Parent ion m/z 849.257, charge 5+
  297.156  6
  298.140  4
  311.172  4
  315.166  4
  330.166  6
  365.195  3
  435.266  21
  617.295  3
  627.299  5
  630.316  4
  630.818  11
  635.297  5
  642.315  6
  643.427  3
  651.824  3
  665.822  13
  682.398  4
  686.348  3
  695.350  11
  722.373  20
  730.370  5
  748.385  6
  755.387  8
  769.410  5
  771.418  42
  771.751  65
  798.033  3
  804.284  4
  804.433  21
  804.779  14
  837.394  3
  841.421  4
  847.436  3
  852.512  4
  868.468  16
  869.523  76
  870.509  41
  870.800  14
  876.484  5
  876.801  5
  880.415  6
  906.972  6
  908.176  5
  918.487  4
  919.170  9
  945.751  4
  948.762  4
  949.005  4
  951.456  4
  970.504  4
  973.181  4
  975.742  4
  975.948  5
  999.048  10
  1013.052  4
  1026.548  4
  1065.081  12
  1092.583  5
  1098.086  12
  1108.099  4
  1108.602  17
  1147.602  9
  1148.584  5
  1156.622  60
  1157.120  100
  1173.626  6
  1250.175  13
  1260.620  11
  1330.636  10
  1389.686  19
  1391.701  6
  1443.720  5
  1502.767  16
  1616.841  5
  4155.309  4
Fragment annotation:
643.427	y5
869.523	y7
435.266	y7(2+)
999.048	y17(2+)
1108.099	y19(2+)
1156.622	y20(2+)
771.418	y20(3+)
804.433	y21(3+)
330.166	b3
635.297	b6
748.385	b7
876.484	b8
1173.626	b11
630.818	b12(2+)
1389.686	b13
695.350	b13(2+)
1502.767	b14
1147.602	y20-18(2+)
617.295	b6-18
730.370	b7-18
686.348	b13-18(2+)
906.972	b17-18(2+)
297.156	internal-QSV-18
298.140	internal-PEA
315.166	internal-QSV
627.299	internal-PEASEL
771.751	y20(3+)+i
1108.602	y19(2+)+i
1157.120	y20(2+)+i
Candidate: LESFSALKPEASELLQSVPSMFNFRAPPNALPENLLRK picked at isotope +1 - 70%; LESFSALKPEASELLQSVPSMFNFRAPPN(deam)ALPENLLRK - 10%; LESFSALKPEASELLQSVPSMFN(deam)FRAPPNALPENLLRK - 10%
From protein: Histone-lysine N-methyltransferase MECOM (MECOM, Q03112); Location: 870-907; Neutral mass: 4241.249 Da (M+1 peak)

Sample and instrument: Biological source: Homo sapiens. Sample details: strain: U2OS; treatment: untreated; time: 0 h; extract: His10-SUMO-2 conjugate purification (denaturing). Cleaved with trypsin. For these spectra the fragmentation method was HCD.